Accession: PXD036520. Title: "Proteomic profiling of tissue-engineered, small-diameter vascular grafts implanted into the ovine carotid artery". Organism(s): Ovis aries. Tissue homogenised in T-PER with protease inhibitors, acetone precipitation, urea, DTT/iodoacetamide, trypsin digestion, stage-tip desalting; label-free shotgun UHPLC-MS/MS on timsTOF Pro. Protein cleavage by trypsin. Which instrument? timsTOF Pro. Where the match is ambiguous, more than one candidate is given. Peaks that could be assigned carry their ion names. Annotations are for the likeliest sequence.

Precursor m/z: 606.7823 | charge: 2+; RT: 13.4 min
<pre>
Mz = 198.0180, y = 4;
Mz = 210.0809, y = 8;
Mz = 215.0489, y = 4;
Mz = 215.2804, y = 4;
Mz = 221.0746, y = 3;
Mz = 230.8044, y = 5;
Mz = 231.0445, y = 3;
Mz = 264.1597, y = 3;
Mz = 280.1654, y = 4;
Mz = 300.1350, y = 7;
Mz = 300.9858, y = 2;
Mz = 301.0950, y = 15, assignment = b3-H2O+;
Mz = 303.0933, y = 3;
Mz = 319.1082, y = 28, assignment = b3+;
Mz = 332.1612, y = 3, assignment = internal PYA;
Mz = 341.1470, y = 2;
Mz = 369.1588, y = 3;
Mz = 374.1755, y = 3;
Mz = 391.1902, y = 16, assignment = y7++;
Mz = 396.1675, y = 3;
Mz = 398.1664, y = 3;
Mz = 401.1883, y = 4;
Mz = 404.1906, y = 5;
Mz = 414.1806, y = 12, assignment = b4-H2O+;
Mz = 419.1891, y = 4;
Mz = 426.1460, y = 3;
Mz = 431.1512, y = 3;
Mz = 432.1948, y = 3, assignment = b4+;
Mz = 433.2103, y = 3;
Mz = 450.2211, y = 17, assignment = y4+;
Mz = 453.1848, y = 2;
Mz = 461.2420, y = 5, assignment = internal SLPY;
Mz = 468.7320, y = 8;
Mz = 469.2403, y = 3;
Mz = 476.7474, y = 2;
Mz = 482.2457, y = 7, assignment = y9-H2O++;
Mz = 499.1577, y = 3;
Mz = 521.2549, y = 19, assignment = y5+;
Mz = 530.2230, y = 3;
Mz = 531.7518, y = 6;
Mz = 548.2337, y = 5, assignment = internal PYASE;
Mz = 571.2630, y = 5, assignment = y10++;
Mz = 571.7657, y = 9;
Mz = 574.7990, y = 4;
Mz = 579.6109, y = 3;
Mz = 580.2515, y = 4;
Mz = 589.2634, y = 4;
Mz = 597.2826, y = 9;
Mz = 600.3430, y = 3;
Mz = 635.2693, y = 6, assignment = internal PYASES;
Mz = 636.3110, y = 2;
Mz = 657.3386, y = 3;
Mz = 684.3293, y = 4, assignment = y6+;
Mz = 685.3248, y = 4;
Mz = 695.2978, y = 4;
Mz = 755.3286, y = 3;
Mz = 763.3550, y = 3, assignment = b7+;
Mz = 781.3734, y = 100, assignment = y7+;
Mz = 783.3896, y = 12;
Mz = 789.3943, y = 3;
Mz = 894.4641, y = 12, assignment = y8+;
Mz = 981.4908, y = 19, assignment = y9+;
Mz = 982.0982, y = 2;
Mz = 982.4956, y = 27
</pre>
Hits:
  AC(cam)SLPYASESK, near certain
Formula: C51H81N13O19S; Calculated monoisotopic mass: 1211.5492 Da; Mass error: +0.7 ppm; Share of listed intensity explained: 57%; Backbone bonds with an ion: 7 of 10; Order not fixed by the main ion series: S8-K11